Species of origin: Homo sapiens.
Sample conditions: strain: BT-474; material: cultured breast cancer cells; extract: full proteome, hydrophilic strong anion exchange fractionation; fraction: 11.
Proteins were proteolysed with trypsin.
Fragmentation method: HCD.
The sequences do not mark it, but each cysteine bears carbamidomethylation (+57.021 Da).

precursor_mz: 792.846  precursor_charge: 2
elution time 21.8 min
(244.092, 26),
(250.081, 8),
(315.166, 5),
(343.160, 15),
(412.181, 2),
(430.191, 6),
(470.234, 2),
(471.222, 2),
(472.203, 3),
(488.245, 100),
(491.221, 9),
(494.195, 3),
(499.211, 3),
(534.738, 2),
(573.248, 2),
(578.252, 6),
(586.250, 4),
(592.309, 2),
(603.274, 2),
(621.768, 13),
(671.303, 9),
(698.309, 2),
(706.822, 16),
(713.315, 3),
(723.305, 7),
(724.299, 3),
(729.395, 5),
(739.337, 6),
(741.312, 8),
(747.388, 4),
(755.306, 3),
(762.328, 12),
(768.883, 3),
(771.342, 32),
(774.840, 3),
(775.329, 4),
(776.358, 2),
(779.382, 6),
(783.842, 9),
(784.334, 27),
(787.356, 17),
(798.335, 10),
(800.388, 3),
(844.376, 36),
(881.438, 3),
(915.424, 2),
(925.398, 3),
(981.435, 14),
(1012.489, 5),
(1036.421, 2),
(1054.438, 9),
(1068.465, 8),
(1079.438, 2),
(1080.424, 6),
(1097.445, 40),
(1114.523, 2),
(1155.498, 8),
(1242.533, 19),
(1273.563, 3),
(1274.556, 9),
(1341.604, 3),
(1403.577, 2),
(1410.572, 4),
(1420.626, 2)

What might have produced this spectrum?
{"[Carbamyl]-EAVSSSHGPSDPTDR": "99%"}

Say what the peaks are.
488.245 y4, 603.274 y5, 787.356 y7, 844.376 y8, 981.435 y9, 491.221 y9^2, 1068.465 y10, 534.738 y10^2, 1155.498 y11, 578.252 y11^2, 1242.533 y12, 621.768 y12^2, 1341.604 y13, 671.303 y13^2, 706.822 y14^2, 244.092 b2, 343.160 b3, 430.191 b4, 741.312 b7, 798.335 b8, 1097.445 b11, 1410.572 b14, 470.234 y4-H2O, 471.222 y4-NH3, 698.309 y14-NH3^2, 412.181 b4-H2O, 499.211 b5-H2O, 586.250 b6-H2O, 723.305 b7-H2O, 1079.438 b11-H2O, 315.166 a3, 713.315 a7, 783.842 precursor-H2O^2, 784.334 precursor-NH3^2

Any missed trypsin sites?
Count: 0.

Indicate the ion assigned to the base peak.
m/z 488.245 is assigned as y4, that is, the last 4 residues (PTDR), charge 1+.

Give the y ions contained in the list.
y4, y5, y7, y8, y9, y10, y11, y12, y13 and y14.